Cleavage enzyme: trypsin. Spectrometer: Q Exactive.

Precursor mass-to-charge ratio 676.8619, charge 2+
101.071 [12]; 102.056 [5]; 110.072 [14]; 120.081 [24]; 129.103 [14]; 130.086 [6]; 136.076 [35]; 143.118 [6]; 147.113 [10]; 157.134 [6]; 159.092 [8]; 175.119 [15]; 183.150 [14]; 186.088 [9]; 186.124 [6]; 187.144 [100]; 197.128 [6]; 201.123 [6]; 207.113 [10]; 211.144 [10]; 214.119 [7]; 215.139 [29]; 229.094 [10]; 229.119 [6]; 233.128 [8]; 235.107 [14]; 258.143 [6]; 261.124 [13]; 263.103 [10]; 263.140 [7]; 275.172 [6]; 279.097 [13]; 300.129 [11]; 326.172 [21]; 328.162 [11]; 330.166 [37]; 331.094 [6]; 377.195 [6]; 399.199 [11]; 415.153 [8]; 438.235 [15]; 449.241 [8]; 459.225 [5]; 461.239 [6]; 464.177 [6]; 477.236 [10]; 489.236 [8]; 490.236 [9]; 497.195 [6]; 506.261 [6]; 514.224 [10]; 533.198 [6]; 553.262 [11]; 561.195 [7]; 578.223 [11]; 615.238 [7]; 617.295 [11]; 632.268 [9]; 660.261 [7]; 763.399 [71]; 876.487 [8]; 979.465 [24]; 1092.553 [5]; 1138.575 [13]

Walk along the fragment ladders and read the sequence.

Precursor record: m/z 676.8619 | charge 2+ | neutral mass 1351.709 Da.

Stepping through the y ions from the C-terminus, beginning from water plus a proton (19.018):
y1 147.113: +128.095 = K
y2 275.172: +128.059 = Q
y3 438.235: +163.063 = Y
y4 553.262: +115.027 = D
y6 763.399: +210.137 = possibly L/I + P
y7 876.487: +113.088 = L/I
y9 1138.575: +262.088 = possibly D + F, or M + M
Difference between MH+ and the last y ion: 214.14 = possibly L/I + T

In the b series, reading runs from the N-terminus and begins at a proton (1.007):
b2 215.139: +214.132 = possibly L/I + T
b3 330.166: +115.027 = D
b4 477.236: +147.070 = F

These steps get as far as [gap 214.132]DFL[gap 210.137]DYQK, leaving the gaps open. L is written for L/I.

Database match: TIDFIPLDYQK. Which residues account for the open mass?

Gap 214.132 -> TI (214.132)
Gap 210.137 -> PL (210.137)
The whole peptide comes to 1351.702 Da, against 1351.709 measured.

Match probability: 0.99
Marked peaks: {"187.144": "a2", "763.399": "y6", "330.166": "b3", "136.076": "imm Y", "215.139": "b2", "120.081": "imm F", "326.172": "int PLD", "438.235": "y3", "183.150": "int IP-CO", "129.103": "y1-H2O", "235.107": "int DF-CO", "279.097": "int DY", "1138.575": "y9", "101.071": "imm Q", "553.262": "y4", "617.295": "int PLDYQ", "147.113": "y1", "263.103": "int DF", "477.236": "b4", "211.144": "int IP", "449.241": "a4", "489.236": "int PLDY", "876.487": "y7", "197.128": "b2-H2O", "258.143": "y2-NH3", "275.172": "y2", "130.086": "y1-NH3", "201.123": "int ID-CO", "229.119": "int ID", "459.225": "b4-H2O"}